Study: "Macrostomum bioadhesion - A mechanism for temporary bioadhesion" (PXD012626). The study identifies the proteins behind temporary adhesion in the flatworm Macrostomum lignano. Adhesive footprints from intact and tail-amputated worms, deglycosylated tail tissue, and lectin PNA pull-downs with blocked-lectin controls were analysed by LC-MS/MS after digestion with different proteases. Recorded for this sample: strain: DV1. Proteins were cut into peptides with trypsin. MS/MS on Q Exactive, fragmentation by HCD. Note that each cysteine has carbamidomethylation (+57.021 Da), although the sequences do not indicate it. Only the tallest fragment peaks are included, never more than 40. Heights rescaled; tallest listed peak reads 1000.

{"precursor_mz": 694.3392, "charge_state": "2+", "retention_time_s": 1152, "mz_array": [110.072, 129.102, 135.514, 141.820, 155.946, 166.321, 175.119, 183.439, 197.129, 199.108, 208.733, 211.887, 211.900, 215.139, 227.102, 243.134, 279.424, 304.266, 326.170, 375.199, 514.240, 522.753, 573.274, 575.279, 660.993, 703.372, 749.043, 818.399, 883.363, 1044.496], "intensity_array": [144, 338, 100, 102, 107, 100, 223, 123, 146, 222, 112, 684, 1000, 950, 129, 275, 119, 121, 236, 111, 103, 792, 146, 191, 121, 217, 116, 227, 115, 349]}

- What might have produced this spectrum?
  EITPEDKAEAER (99%)

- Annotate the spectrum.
  175.119 y1, 199.108 TP internal, 215.139 a2, 227.102 PE internal, 243.134 b2, 326.170 b3-H2O, 375.199 y3, 514.240 y9-NH3^2+, 522.753 y9^2+, 573.274 y10^2+, 575.279 y5, 703.372 y6, 818.399 y7, 1044.496 y9

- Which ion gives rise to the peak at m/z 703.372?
  Peak at m/z 703.372, assigned y6: the last 6 residues (KAEAER), charge 1+.

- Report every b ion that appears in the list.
  b2.